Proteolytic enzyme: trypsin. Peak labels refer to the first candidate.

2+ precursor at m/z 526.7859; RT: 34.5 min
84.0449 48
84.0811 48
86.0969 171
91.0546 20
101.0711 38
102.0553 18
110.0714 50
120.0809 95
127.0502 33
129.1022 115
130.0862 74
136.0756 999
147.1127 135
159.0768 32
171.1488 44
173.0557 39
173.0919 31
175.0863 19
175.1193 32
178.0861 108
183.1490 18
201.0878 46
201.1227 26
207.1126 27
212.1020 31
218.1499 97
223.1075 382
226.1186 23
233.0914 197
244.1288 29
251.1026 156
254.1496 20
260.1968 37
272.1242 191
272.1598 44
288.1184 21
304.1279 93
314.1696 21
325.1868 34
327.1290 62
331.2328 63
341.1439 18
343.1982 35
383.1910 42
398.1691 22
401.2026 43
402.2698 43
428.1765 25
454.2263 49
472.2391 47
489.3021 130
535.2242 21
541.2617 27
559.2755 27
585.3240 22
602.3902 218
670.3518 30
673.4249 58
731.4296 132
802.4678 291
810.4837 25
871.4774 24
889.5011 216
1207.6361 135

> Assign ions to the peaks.
imm E-H2O: 84.0449
imm K-NH3: 84.0811
imm L/I: 86.0969
imm E: 102.0553
y1-H2O: 129.1022
y1-NH3: 130.0862
imm Y: 136.0756
y1: 147.1127
internal SA: 159.0768
internal AE-CO: 173.0919
internal AE: 201.0878
y2-NH3: 201.1227
y2: 218.1499
a2: 223.1075
b2-H2O: 233.0914
b2: 251.1026
internal LSA-H2O: 254.1496
internal LSA: 272.1598
internal SAE: 288.1184
b3-H2O: 304.1279
internal AEL: 314.1696
y3: 331.2328
internal SAIA: 343.1982
internal SAEL: 401.2026
y4: 402.2698
y5: 489.3021
y6: 602.3902
y7: 731.4296
y8: 802.4678
y9: 889.5011

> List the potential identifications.
YSAELSAIAK (confidence 99%)
Likely interfering peptide: GDVVPNDAHAAVATLK [z=3] - b2 173.0557, y2 260.1968, b3 272.1242, y7 673.4249, y8 810.4837, y12 1207.6361